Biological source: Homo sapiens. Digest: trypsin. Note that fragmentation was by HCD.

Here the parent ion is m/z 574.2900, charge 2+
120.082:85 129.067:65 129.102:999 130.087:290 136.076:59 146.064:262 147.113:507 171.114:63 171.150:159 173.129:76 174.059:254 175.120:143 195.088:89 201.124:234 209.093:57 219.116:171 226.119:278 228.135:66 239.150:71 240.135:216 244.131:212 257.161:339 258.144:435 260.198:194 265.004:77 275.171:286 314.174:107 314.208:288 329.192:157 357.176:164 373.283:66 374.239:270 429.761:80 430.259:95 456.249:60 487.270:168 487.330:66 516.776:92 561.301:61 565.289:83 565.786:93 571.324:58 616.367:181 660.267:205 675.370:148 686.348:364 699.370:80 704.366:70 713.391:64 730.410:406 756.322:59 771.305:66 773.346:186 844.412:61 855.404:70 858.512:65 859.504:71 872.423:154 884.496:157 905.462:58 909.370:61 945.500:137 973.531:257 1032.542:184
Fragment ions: 129.102 y1-H2O; 147.113 y1; 258.144 y2-NH3; 730.410 y6; 257.161 y2-H2O; 130.087 y1-NH3; 275.171 y2; 374.239 y3; 973.531 y8; 616.367 y5; 487.270 y8^2+; 357.176 NEL internal; 565.786 p-NH3^2+; 565.289 p-H2O^2+; 429.761 y7^2+; 855.404 b7-H2O; 487.330 y4; 858.512 y7; 713.391 y6-NH3
Sequence: [Carbamyl]-MDKNELVQK [90%]
Modifications: carbamylation on the N-terminus | Matched intensity: 45% | Cleavages seen: 8 of 8 | Protein match: 14-3-3 protein zeta/delta (YWHAZ, P63104) | Taxon: Homo sapiens